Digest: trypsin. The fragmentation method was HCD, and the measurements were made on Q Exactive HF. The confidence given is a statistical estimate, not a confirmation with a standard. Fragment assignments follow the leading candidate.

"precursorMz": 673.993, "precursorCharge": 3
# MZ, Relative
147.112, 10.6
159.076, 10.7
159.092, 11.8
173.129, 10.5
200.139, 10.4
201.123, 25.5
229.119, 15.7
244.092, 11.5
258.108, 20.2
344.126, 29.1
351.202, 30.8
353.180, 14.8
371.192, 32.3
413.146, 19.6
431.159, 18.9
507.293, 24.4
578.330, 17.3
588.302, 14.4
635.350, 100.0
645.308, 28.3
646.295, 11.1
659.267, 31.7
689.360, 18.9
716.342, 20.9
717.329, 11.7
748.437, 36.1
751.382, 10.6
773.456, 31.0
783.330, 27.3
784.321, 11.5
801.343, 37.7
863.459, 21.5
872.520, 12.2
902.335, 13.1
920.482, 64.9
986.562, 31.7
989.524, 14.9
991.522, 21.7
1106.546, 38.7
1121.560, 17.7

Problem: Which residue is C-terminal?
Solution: Lysine [K].

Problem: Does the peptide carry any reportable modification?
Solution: None to report.

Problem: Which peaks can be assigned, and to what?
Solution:
- y1+, 147.112
- internal SI-CO, 173.129
- internal SI, 201.123
- internal ID, 229.119
- internal DAG, 244.092
- b2+, 258.108
- internal PMD, 344.126
- y3+, 351.202
- b3-H2O+, 353.180
- b3+, 371.192
- internal PMDS, 431.159
- y5+, 507.293
- y6+, 578.330
- y7+, 635.350
- internal PMDSID, 659.267
- y8+, 748.437
- b7-H2O+, 783.330
- b7-NH3+, 784.321
- b7+, 801.343
- y9+, 863.459
- y10+, 920.482
- y11+, 991.522
- y12+, 1106.546

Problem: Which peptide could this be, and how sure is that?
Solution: QEIPMDSIDAGDIGAGVGFK (99%)

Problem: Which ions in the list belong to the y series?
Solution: y1, y3, y5, y6, y7, y8, y9, y10, y11 and y12.

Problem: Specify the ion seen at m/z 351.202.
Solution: m/z: 351.202 | Ion: y3+ | Description: the last 3 residues (GFK), charge 1+